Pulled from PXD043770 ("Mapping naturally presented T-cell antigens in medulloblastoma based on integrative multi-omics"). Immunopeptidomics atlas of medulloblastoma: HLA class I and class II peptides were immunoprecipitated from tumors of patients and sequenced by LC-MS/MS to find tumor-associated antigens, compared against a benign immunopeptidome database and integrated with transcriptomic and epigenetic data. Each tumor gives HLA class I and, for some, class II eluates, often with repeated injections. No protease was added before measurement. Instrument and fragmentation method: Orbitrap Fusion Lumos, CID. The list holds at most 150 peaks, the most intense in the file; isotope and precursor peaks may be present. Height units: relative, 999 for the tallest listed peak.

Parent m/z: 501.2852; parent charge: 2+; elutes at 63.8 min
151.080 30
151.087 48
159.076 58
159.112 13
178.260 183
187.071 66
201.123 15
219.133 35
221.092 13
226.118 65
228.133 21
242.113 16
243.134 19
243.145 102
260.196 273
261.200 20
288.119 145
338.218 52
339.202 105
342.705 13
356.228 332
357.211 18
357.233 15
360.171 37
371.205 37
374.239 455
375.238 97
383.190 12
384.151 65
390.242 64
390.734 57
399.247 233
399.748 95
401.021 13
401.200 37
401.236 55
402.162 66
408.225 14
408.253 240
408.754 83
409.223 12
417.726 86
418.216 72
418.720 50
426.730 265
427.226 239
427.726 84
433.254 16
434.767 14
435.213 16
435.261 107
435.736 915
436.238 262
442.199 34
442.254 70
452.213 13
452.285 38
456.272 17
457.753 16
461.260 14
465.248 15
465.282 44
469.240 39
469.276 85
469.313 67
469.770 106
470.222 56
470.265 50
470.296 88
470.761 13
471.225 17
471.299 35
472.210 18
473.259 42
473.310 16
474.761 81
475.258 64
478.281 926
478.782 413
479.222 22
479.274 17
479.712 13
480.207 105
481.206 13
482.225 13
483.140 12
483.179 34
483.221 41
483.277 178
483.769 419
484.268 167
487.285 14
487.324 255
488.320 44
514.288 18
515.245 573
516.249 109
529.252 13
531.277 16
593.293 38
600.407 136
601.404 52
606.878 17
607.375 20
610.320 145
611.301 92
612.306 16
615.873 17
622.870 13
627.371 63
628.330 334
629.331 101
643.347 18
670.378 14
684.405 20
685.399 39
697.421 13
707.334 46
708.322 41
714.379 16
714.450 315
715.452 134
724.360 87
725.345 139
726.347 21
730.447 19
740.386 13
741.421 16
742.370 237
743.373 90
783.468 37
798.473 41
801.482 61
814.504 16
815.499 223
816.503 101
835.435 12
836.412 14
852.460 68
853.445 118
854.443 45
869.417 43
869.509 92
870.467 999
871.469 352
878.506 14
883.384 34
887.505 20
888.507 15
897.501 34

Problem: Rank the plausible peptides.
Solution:
#1 DATNILNKL: 99%

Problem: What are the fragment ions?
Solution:
m/z 260.196: y2
m/z 374.239: y3
m/z 487.324: y4
m/z 600.407: y5
m/z 714.450: y6
m/z 815.499: y7
m/z 408.253: y7²⁺
m/z 187.071: b2
m/z 288.119: b3
m/z 402.162: b4
m/z 515.245: b5
m/z 628.330: b6
m/z 742.370: b7
m/z 870.467: b8
m/z 435.736: b8²⁺
m/z 356.228: y3-H2O
m/z 357.211: y3-NH3
m/z 469.313: y4-H2O
m/z 470.296: y4-NH3
m/z 697.421: y6-NH3
m/z 798.473: y7-NH3
m/z 399.247: y7-H2O²⁺
m/z 869.509: y8-NH3
m/z 434.767: y8-H2O²⁺
m/z 435.261: y8-NH3²⁺
m/z 384.151: b4-H2O
m/z 610.320: b6-H2O
m/z 611.301: b6-NH3
m/z 724.360: b7-H2O
m/z 725.345: b7-NH3
m/z 852.460: b8-H2O
m/z 853.445: b8-NH3
m/z 426.730: b8-H2O²⁺
m/z 427.226: b8-NH3²⁺
m/z 159.076: a2
m/z 714.379: a7
m/z 228.133: internal NI
m/z 243.145: internal NK
m/z 261.200: y2 iso1
m/z 357.233: y3-H2O iso1
m/z 399.748: y7-H2O²⁺ iso1
m/z 408.754: y7²⁺ iso1
m/z 427.726: b8-NH3²⁺ iso1
m/z 436.238: b8²⁺ iso1
m/z 471.299: y4-NH3 iso1
m/z 516.249: b5 iso1
m/z 612.306: b6-NH3 iso1
m/z 629.331: b6 iso1
m/z 715.452: y6 iso1
m/z 726.347: b7-NH3 iso1
m/z 743.373: b7 iso1
m/z 816.503: y7 iso1
m/z 854.443: b8-NH3 iso1
m/z 871.469: b8 iso1

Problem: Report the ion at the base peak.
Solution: That peak, m/z 870.467, is b8: the first 8 residues (DATNILNK), charge 1+.

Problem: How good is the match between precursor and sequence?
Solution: The error is +0.5 ppm, given a calculated m/z of 501.2849.

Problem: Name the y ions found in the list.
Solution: y2, y3, y4, y5, y6 and y7.

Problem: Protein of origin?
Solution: T-complex protein 1 subunit eta (CCT7, Q99832), residues 456 to 464.